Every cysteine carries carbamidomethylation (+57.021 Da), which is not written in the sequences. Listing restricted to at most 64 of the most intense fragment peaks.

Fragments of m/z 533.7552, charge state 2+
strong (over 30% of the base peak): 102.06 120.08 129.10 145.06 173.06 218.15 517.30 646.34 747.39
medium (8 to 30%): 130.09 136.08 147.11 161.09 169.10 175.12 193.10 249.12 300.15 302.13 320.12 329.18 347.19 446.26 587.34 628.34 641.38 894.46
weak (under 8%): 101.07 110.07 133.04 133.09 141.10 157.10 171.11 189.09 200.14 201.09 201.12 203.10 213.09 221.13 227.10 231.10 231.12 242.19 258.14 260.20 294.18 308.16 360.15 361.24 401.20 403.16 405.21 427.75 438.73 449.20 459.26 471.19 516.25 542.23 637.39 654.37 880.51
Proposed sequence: (+43.01)-EFTEAVEAK (prob. 0.99)
Modified residues: carbamylation on the N-terminus
Molecular formula: C46H71N11O18
Theoretical neutral mass: 1065.4979 Da
Mass error: -1.9 ppm
Explained intensity: 76%
Organism: Homo sapiens
Order not shown by the fragments: none
Explained peaks: Imm-E 102.06 | Imm-F 120.08 | y1-H2O 129.10 | y1-NH3 130.09 | a1 145.06 | y1 147.11 | internal AV 171.11 | b1 173.06 | y2-H2O 200.14 | internal EA 201.09 | y2-NH3 201.12 | internal TE-CO 203.10 | internal TE-H2O 213.09 | y2 218.15 | internal FT-CO 221.13 | internal TE 231.10 | internal FT 249.12 | internal EAV 300.15 | internal TEA 302.13 | b2 320.12 | y3-H2O 329.18 | y3 347.19 | internal TEAV 401.20 | b3-H2O 403.16 | y8-H2O^2 438.73 | y4 446.26 | internal FTEA 449.20 | y5 517.30 | y6 646.34 | y7 747.39 | y8 894.46

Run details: Sample from Homo sapiens. Experimental condition: material: cell line; strain: PEO4. Digestion was done with trypsin. The fragmentation method was HCD.